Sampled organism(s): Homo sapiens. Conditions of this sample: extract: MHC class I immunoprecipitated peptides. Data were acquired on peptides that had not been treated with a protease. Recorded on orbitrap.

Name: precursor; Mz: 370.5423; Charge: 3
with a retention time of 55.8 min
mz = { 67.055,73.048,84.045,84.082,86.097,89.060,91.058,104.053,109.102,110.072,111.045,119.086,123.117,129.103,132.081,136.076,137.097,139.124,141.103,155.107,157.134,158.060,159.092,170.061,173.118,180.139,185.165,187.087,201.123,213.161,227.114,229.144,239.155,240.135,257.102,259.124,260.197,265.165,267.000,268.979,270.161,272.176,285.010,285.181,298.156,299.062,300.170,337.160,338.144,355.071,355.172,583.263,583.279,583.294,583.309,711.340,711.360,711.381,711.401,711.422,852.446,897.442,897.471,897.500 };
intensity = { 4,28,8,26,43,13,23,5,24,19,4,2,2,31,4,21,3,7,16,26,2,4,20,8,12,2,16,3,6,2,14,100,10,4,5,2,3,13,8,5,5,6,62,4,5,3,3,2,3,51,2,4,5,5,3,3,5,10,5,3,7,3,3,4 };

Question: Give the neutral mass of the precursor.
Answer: That works out to 1108.605 Da: (m/z − 1.00728) × 3.

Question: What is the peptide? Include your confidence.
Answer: VLWKDIQHA (confidence 98%)

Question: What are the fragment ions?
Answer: imm(Q-NH3) at 84.045, imm(K-NH3) at 84.082, imm(L/I) at 86.097, imm(H) at 110.072, imm(W) at 159.092, a2 at 185.165, b2 at 213.161, y2 at 227.114, y3-H2O at 337.160, y3-NH3 at 338.144, y3 at 355.172, y5 at 583.279, y6 at 711.381, y7 at 897.471